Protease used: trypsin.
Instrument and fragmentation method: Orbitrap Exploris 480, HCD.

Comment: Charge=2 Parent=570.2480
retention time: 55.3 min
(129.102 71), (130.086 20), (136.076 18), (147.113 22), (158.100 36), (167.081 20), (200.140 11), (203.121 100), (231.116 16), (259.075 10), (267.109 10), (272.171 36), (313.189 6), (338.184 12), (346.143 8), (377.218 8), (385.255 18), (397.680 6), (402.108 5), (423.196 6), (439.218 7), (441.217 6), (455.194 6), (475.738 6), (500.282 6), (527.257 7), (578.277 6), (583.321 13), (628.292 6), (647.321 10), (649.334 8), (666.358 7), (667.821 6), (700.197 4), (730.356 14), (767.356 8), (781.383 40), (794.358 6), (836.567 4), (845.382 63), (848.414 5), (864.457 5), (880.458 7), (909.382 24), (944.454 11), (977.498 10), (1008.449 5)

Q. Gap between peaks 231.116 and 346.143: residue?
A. Measured gap 115.027 versus residue mass 115.027: a match to aspartate (D).

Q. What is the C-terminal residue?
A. Arginine, R.

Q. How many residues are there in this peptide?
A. Number of residues: 9.

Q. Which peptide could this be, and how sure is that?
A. MVDM[+15.9949]M[+15.9949]DLPR - 0.99

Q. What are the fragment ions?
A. [(203.121, "a2"), (231.116, "b2"), (272.171, "y2"), (346.143, "b3"), (385.255, "y3"), (397.680, "y6 2+"), (423.196, "y7-CH4SO 2+"), (455.194, "y7 2+"), (500.282, "y4"), (583.321, "y5-CH4SO"), (647.321, "y5"), (730.356, "y6-CH4SO"), (794.358, "y6"), (845.382, "y7-CH4SO"), (909.382, "y7"), (944.454, "y8-CH4SO"), (1008.449, "y8")]